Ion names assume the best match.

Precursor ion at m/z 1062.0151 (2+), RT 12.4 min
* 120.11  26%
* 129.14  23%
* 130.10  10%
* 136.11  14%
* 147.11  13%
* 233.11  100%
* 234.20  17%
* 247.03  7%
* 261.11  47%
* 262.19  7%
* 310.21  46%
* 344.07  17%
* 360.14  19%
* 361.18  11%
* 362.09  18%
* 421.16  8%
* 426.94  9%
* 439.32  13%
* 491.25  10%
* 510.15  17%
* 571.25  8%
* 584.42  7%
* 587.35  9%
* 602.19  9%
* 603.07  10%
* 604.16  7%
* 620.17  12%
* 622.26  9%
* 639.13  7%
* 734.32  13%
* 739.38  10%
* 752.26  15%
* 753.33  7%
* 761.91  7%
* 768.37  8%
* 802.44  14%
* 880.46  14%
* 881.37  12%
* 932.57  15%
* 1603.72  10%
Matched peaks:
a2 233.11
b2 261.11
y2 310.21
y1-H2O 129.14
y4 510.15
y6 752.26
y7 or b7 880.46
imm. Y 136.11
y3 439.32
y1 147.11
y3-H2O 421.16
y5 639.13
y6 isotope 753.33
Match: FIPYTEEFSEKLEAEYK
Confidence in the match: firm, 99%
Mods: none | Molecular formula: C100H143N19O32 | Monoisotopic mass: 2122.0147 Da | Error: +0.5 ppm | Explained intensity: 51% | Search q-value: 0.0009 | Residues whose order the peaks leave open: F1-I2, P3-K11

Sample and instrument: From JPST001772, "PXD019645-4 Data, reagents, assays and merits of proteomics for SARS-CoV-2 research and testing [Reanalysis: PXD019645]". Cell lysates digested, fractionated, analysed by LC-MS/MS on an Orbitrap Fusion Lumos. Proteolytic enzyme: trypsin. The spectra were recorded on Orbitrap Fusion Lumos. Fragment m/z values are accurate only to about 0.5.